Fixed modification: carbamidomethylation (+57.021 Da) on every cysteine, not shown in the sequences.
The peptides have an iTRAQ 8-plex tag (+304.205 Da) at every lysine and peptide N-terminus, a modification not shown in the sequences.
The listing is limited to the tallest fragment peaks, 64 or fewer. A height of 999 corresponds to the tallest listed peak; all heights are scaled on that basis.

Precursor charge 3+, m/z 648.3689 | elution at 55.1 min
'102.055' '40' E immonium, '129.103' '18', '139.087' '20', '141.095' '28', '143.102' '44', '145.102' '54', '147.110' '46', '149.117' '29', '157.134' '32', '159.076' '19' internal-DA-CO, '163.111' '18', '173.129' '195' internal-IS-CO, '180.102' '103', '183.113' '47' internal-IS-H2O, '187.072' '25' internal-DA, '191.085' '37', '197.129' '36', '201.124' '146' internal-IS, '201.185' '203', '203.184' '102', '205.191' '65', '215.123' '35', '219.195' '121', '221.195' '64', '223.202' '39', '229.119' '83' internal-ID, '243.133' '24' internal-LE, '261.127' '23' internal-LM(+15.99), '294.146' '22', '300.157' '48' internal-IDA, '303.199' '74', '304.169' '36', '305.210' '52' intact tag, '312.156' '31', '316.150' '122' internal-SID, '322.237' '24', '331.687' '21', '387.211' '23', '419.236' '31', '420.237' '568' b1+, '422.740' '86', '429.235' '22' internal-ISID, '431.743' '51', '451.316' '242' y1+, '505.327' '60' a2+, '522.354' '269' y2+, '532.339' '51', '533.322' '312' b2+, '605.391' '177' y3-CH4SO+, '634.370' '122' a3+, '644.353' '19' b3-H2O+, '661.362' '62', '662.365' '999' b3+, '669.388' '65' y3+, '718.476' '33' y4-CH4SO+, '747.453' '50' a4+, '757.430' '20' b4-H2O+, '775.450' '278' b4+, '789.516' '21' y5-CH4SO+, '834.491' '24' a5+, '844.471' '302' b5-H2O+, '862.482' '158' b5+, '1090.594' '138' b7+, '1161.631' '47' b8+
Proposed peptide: DLEISIDALM(+15.99)AK
ID confidence: 99%
Modified residues: oxidation on M10
Formula: C71[13C]14H147N19[15N]2O27S
Explained intensity: 75%
Bonds covered: 10 of 11
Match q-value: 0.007
Neutral mass: 1942.085 Da
Residues whose order the peaks leave open: I6-D7

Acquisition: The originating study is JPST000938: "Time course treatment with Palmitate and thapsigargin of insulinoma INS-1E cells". The sample comes from Rattus rattus. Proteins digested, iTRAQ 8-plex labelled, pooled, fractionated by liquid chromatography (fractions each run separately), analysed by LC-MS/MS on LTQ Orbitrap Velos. Sample conditions: material: INS-1E insulinoma cells; strain: INS-1E. Proteolysis: trypsin. Tandem mass spectra were obtained on LTQ Orbitrap Velos by means of HCD fragmentation.